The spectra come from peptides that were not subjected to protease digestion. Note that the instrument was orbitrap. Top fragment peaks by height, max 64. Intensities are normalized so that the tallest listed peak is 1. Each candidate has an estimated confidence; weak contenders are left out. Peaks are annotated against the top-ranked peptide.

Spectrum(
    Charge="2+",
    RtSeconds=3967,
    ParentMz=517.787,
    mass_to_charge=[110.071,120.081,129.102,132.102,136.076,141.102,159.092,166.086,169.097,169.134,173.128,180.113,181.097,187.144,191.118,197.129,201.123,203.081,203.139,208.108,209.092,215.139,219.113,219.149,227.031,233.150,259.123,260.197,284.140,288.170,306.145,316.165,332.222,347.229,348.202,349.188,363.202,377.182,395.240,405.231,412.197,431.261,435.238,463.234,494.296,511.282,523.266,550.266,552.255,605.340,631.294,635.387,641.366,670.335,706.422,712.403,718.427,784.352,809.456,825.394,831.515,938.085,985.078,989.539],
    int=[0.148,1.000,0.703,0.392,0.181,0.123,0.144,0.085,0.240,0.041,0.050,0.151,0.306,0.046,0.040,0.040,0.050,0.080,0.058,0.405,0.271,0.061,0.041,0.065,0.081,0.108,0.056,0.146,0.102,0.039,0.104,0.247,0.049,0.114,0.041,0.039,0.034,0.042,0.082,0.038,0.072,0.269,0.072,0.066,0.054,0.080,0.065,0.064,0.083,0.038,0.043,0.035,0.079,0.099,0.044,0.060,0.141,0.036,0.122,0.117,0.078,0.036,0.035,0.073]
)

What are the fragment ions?
| m/z | ion |
|---|---|
| 120.08 | imm. F |
| 208.11 | b2-H2O |
| 132.10 | y1 |
| 209.09 | b2-NH3 |
| 316.17 | PAF internal |
| 260.20 | y2 |
| 809.46 | y7 |
| 347.23 | y3 |
| 306.15 | b3-NH3 |
| 670.34 | b6-H2O |
| 641.37 | y5 |
| 463.23 | PAFF internal |
| 523.27 | b5-H2O |
| 550.27 | PAFFS internal |
| 712.40 | y6 |
| 494.30 | y4 |
| 377.18 | b4-NH3 |
| 405.23 | y7(2+) |
| 363.20 | FSK internal |

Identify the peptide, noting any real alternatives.
QPPAFFSKL
Estimated confidence: 99%
Other possibilities: -

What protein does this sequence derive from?
Nuclear receptor corepressor 2 (NCOR2, Q9Y618), residues 2264 to 2272.

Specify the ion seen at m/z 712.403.
What appears at m/z 712.403 is y6, namely the last 6 residues (AFFSKL), charge 1+.